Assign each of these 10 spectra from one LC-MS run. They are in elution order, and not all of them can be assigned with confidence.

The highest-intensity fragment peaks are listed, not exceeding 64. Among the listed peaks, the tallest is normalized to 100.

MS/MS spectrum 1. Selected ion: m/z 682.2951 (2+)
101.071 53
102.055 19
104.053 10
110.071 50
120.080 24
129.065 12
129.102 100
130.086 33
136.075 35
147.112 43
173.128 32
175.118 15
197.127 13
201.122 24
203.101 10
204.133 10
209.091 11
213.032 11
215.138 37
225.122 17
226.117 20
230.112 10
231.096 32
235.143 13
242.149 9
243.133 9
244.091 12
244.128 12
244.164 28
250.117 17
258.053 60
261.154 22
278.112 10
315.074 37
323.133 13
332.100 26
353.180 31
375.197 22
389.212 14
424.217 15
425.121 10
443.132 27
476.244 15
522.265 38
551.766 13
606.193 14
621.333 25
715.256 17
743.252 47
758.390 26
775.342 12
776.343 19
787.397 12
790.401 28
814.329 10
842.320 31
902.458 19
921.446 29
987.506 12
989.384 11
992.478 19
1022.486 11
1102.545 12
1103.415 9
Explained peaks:
101.071	Q immonium
110.071	H immonium
120.080	F immonium
129.102	y1-18
130.086	y1-17
136.075	Y immonium
147.112	y1
244.128	y2-17
258.053	b2
261.154	y2
315.074	b3
375.197	y3
425.121	b4-18
443.132	b4
522.265	y4
606.193	b5
621.333	y5
715.256	a6
743.252	b6
758.390	y6
814.329	a7
842.320	b7
921.446	y7
989.384	b8
Potential peptides: {"C[Carbamidomethyl]N[Ammonia-loss]GQYHVFNNK": 0.55, "C[Carbamidomethyl]NGQ[Ammonia-loss]YHVFNNK": 0.20}

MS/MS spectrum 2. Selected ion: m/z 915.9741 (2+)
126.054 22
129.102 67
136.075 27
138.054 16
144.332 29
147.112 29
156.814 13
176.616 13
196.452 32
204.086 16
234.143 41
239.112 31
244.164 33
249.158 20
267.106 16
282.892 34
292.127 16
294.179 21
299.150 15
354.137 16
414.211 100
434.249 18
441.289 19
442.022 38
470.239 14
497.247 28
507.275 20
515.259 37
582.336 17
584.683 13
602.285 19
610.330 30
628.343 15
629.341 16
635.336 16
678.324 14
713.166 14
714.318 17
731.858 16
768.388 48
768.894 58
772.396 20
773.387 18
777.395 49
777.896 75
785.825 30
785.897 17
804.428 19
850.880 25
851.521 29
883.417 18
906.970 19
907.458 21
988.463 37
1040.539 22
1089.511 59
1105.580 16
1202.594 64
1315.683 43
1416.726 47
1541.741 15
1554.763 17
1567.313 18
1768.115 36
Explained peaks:
129.102	y1-18
136.075	Y immonium
147.112	y1
234.143	y2
239.112	HT internal
249.158	a2
267.106	EH internal
354.137	SEH internal
414.211	b3
497.247	b4-18
507.275	y5
515.259	b4
610.330	b5-18
628.343	b5
629.341	b5+i
635.336	y6
768.388	y14-18(2+)
768.894	y14-18(2+)+i
772.396	y7
777.395	y14(2+)
777.896	y14(2+)+i
883.417	y8-18
988.463	y9
1040.539	b9-18
1089.511	y10
1202.594	y11
1315.683	y12
1416.726	y13
Potential peptides: {"YIHTLLTSEHQSSVSK with an M+1 precursor": 0.99}
Mods: none | Order not shown by the fragments: Y1-I2, S8-E9, S12-V14

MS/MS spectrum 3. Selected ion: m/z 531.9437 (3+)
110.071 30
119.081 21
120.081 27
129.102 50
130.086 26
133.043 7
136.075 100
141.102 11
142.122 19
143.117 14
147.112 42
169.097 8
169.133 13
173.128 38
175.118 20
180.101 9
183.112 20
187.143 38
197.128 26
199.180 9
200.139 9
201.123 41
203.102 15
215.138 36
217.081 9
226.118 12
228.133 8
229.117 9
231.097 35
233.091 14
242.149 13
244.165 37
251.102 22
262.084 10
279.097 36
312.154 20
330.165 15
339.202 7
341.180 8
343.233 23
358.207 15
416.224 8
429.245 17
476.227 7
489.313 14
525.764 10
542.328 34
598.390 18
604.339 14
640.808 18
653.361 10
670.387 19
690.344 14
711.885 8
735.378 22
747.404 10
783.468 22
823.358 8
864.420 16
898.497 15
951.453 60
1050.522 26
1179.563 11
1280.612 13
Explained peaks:
129.102	y1-18
130.086	y1-17
147.112	y1
187.143	a2
197.128	b2-18
215.138	b2
312.154	VTE-18 internal
330.165	VTE internal
476.227	y8(2+)
489.313	y4
525.764	y9(2+)
604.339	y5
640.808	y11(2+)
690.344	y12(2+)
735.378	y6
864.420	y7
951.453	y8
1050.522	y9
1179.563	y10
1280.612	y11
Potential peptides: {"ITVTEVSEMDSVRK": 0.99}
Mods: none | Termini: one end was not made by the enzyme | Order not shown by the fragments: I1-T2, S11-R13

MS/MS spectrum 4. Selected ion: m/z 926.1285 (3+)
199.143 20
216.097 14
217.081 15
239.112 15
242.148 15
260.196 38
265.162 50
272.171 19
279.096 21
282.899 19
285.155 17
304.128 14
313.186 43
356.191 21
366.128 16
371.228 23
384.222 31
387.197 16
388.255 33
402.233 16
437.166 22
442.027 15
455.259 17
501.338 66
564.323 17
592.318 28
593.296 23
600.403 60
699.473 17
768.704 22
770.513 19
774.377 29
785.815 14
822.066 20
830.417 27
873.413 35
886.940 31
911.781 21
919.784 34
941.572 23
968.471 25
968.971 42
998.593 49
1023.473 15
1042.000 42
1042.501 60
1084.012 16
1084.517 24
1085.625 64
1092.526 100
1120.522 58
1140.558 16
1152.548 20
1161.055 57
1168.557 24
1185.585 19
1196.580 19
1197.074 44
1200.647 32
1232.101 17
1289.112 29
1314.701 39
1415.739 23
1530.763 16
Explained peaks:
199.143	b2
265.162	y4(2+)
272.171	y2
285.155	VNA internal
313.186	b3
356.191	y3-17
384.222	b4
387.197	y6(2+)
455.259	b5
564.323	a6
592.318	b6
593.296	y10(2+)
886.940	y16(2+)
919.784	p-18(3+)
968.471	y17(2+)
968.971	y17(2+)+i
1042.000	y18(2+)
1042.501	y18(2+)+i
1084.012	y19-17(2+)
1084.517	y19-17(2+)+i
1092.526	y19(2+)
1152.548	y20-17(2+)
1161.055	y20(2+)
1168.557	y10-17
1185.585	y10
1196.580	y21(2+)
1197.074	y21(2+)+i
1232.101	y22(2+)
1289.112	y23(2+)
Potential peptides: {"VVNAAHTFYNGTTTLPISDEDRTPR with an M+1 precursor": 0.99}
Mods: none | Order not shown by the fragments: N10-L15, P16-D19, E20-D21, R22-T23, P24-R25

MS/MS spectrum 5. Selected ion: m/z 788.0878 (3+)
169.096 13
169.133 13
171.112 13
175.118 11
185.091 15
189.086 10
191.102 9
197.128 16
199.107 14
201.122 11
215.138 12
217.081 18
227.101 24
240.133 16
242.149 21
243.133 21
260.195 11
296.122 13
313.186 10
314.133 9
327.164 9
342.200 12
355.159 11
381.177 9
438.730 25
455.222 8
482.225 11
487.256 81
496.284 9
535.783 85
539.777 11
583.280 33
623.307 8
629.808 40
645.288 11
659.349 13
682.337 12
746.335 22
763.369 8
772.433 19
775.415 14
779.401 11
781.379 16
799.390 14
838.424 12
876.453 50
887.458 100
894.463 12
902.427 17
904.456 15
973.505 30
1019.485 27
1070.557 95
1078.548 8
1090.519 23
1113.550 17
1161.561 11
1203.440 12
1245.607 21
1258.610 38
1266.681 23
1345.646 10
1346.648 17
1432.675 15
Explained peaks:
169.096	PA internal
169.133	PV-28 internal
171.112	a2
175.118	y1
197.128	PV internal
199.107	b2
215.138	TL internal
242.149	QL internal
327.164	b3
438.730	y7(2+)
455.222	b4
487.256	y8(2+)
535.783	y9(2+)
583.280	b5
763.369	b7-18
779.401	y6
781.379	b7
876.453	y7
894.463	b8
973.505	y8
1070.557	y9
1078.548	b10-18
1266.681	y11
Potential peptides: {"PTQQQPTLTTPVPPPAEYQLR": 0.99}
Mods: none | Order not shown by the fragments: P1-T2, P6-T7, P11-V12, A16-L20

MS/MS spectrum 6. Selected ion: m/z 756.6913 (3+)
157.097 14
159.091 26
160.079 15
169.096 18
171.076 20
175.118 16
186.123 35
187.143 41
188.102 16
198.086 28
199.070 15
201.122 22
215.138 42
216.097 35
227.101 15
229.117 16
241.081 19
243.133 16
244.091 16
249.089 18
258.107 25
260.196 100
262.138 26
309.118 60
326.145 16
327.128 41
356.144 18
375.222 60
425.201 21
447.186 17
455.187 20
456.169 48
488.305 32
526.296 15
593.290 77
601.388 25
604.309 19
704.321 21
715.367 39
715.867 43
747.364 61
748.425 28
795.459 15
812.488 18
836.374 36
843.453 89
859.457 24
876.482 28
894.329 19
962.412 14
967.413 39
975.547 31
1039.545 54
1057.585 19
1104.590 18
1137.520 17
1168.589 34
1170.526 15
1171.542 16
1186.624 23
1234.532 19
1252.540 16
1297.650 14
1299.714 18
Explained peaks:
249.089	b2
262.138	y2
425.201	y3
593.290	y5
704.321	y6-17
836.374	y7
967.413	y8
1137.520	y10
1170.526	b11-17
1234.532	y11-18
1252.540	y11
Potential peptides: {"M[Oxidation]TIGKPEELDGLMDQPAYDK with an M+1 precursor": 0.90}
Mods: oxidation on M1 | Order not shown by the fragments: M1-T2, I3-L9, G11-L12, D14-Q15, P16-A17, D19-K20

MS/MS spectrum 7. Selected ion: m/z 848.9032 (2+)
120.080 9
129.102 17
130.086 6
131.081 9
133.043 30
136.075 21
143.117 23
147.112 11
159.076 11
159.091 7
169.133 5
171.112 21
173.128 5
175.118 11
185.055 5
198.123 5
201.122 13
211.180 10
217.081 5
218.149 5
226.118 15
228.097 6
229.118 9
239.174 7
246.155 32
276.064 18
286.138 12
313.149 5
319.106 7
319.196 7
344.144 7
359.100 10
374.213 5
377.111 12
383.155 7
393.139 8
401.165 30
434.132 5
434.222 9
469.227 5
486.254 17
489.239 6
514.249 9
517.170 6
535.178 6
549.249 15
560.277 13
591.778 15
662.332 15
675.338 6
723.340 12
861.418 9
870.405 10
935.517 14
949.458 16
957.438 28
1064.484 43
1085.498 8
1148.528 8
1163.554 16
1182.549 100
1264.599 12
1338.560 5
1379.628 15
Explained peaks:
120.080	F immonium
136.075	Y immonium
143.117	a2
171.112	b2
175.118	y1
198.123	PQ-28 internal
201.122	LD-28 internal
226.118	PQ internal
229.118	LD internal
246.155	y2
286.138	b3
313.149	PQS internal
344.144	LDD internal
383.155	b4-18
401.165	b4
486.254	a5
489.239	y4
514.249	b5
560.277	y5
591.778	y10(2+)
723.340	y6
870.405	y7
957.438	y8
1085.498	y9
1182.549	y10
Potential peptides: {"GLDDLPQSFYAQDAR with an M+1 precursor": 0.99}
Mods: none | Order not shown by the fragments: G1-L2, Q12-D13

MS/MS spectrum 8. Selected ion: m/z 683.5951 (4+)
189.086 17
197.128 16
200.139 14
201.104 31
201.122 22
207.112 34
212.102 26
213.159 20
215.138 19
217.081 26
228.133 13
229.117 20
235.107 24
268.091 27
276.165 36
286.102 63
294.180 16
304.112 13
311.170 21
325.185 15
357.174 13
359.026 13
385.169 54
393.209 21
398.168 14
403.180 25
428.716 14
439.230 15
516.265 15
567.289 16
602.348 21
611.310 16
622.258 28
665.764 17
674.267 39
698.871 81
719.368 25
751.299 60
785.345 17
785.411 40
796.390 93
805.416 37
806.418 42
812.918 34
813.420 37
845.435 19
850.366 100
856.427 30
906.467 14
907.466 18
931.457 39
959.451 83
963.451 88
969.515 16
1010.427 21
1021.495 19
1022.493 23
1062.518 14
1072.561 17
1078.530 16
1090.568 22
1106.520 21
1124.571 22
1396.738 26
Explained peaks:
325.185	PNL internal
357.174	IDQ internal
439.230	PNLN internal
602.348	y5
611.310	b5
698.871	y12(2+)
796.390	b8
812.918	y14(2+)
813.420	y14(2+)+i
845.435	y7
931.457	a9
959.451	b9
1072.561	y9
1078.530	a10
1106.520	b10
1396.738	y12
Potential peptides: {"RPLEDAGGYFPMPNLNIDQPETKK with an M+1 precursor": 0.90}
Mods: none | Order not shown by the fragments: R1-D5, A6-G8, P11-M12, P13-L15, N16-I17, D18-Q19, P20-K24

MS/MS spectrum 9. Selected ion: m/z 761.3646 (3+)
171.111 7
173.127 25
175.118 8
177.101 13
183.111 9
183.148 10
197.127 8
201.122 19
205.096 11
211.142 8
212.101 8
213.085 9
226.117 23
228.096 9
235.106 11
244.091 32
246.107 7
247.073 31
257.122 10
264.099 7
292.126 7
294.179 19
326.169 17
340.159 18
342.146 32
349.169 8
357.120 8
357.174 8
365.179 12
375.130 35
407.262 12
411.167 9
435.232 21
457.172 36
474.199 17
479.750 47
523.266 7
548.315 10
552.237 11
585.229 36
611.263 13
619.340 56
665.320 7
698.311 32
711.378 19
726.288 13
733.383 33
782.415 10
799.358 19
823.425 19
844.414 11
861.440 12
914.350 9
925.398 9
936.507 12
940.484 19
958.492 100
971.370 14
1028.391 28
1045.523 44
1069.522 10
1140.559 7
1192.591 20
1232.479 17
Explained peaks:
257.122	b3
349.169	y3
611.263	y5
726.288	y6
823.425	b9
914.350	y8
936.507	b10
971.370	y9
1028.391	y10
1232.479	y12
Potential peptides: {"AGQADPLLGLLGFGGGMDFDSDK with an M+1 precursor": 0.90}
Mods: none | Order not shown by the fragments: A1-Q3, A4-G9, G12-F13, G16-M17, F19-D20, S21-K23

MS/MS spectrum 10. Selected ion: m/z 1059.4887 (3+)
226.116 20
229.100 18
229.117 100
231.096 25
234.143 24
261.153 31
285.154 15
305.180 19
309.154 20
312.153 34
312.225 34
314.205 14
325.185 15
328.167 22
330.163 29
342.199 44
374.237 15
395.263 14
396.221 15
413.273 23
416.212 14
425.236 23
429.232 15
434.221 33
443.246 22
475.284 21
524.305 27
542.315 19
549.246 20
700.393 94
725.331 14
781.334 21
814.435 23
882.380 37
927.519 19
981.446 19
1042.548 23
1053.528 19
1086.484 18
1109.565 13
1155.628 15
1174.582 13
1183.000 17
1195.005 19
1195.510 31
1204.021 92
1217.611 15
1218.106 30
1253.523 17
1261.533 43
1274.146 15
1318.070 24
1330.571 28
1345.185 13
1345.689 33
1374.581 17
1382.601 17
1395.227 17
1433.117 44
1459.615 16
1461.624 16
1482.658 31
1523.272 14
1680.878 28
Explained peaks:
234.143	y2
305.180	y3
312.153	VTE-18 internal
312.225	b3
314.205	IVT internal
325.185	PIN internal
330.163	VTE internal
395.263	b4-18
396.221	PINA internal
413.273	b4
416.212	y4-18
434.221	y4
443.246	IVTE internal
524.305	b5-18
542.315	b5
549.246	y5
781.334	y7
882.380	y8
981.446	y9
1261.533	y23(2+)
1318.070	y24(2+)
1330.571	y12
1382.601	y25(2+)
1433.117	y26(2+)
1459.615	y13
1482.658	y27(2+)
Potential peptides: {"VIVTEIDPINALQAAMEGYEVTTMDEASK + a calcium ion in place of two protons (+37.947 Da) (site open)": 0.90}

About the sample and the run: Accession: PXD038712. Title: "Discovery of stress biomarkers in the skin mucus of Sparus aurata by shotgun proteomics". The sample material stems from Sparus aurata. Digested with trypsin. Acquisition was done on Q Exactive.